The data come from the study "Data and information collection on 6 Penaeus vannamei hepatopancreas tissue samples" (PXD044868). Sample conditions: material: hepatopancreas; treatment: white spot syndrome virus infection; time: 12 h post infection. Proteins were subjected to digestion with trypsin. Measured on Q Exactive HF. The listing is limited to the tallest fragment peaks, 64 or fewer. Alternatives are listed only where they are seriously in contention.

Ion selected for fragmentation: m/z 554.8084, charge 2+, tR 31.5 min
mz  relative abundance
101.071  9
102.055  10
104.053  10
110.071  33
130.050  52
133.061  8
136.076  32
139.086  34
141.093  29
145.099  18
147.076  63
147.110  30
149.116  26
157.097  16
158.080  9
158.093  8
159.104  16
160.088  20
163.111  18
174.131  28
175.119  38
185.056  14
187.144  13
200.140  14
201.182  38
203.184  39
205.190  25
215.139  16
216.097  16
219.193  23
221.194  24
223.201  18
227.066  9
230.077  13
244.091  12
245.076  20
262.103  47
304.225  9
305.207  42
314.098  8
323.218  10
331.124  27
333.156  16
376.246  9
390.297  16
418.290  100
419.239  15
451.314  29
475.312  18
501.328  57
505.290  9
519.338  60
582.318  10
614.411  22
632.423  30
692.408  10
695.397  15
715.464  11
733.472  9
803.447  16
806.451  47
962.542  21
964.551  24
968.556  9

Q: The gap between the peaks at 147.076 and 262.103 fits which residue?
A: Here the gap is 115.027, a match for aspartate (D) with its residue mass of 115.027.

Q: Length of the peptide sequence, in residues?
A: The peptide is 7 residues long.

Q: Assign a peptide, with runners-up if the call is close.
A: [+304.2054]-ITITNDQ
Confidence: 99%

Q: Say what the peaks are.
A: y1 +Q at 147.076, y2 +D at 262.103, b1 +[+304.2054]-I at 418.290, b2 +T at 519.338, b3 +I at 632.423, b4 +T at 733.472, b6 +ND at 962.542, y1-NH3 at 130.050, y2-H2O at 244.091, y2-NH3 at 245.076, b2-H2O at 501.328, b3-H2O at 614.411, b4-H2O at 715.464, a1 at 390.297, int. TND at 331.124, imm Q at 101.071